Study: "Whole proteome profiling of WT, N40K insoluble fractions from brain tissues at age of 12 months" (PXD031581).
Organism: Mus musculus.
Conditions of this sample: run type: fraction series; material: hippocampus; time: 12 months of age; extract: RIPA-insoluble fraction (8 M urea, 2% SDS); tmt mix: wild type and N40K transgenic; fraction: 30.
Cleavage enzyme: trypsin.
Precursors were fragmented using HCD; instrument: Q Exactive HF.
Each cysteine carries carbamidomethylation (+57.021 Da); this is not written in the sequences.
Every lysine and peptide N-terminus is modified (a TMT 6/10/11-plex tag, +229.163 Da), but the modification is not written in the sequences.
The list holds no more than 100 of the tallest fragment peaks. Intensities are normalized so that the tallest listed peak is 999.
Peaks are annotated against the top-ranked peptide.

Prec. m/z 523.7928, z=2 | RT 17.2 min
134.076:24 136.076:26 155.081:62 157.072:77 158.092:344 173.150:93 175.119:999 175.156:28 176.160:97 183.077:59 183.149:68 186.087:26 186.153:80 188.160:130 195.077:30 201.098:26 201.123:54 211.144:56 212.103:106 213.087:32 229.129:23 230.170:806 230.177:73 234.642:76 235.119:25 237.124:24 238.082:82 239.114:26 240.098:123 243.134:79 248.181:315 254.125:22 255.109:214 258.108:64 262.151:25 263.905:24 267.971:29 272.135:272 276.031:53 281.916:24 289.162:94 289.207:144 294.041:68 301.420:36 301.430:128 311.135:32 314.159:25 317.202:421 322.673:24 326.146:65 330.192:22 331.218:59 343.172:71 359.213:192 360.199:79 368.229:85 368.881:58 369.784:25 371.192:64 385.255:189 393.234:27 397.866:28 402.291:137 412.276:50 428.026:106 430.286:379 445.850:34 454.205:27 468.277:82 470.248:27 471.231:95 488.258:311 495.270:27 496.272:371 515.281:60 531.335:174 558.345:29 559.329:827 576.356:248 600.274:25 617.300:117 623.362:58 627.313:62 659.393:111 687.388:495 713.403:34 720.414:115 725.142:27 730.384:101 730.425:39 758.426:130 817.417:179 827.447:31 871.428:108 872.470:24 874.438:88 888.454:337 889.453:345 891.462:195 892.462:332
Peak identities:
ion	m/z
y1 +R	175.119
y2 +N	289.162
y3 +A	360.199
y4 +Q	488.258
y5 +E	617.300
y6 +L	730.384
b1 +S	317.202
b2 +L	430.286
b3 +E	559.329
b4 +Q	687.388
b5 +A	758.426
b6 +N	872.470
y1-NH3	158.092
y2-NH3	272.135
y3-NH3	343.172
y4-H2O	470.248
y4-NH3	471.231
y5-NH3	600.274
b2-H2O	412.276
a1	289.207
a2	402.291
a3	531.335
a4	659.393
a5	730.425
p-NH3^2+	515.281
internal AN	186.087
internal EQ-H2O	240.098
internal LE	243.134
internal EQ	258.108
internal LEQ	371.192
intact tag	230.170
Top hit: SLEQANR, 0.99
PTMs: only the fixed ones | Formula: C40[13C]4H76N13[15N]O15 | Calculated mass: 1045.5719 Da | Matched intensity: 53% | Source protein: Transcription factor E3 (Tfe3, Q64092) | Position in protein: 414-420 | Taxon: Mus musculus | Neutral mass: 1045.571 Da | Stretches of unproven order: none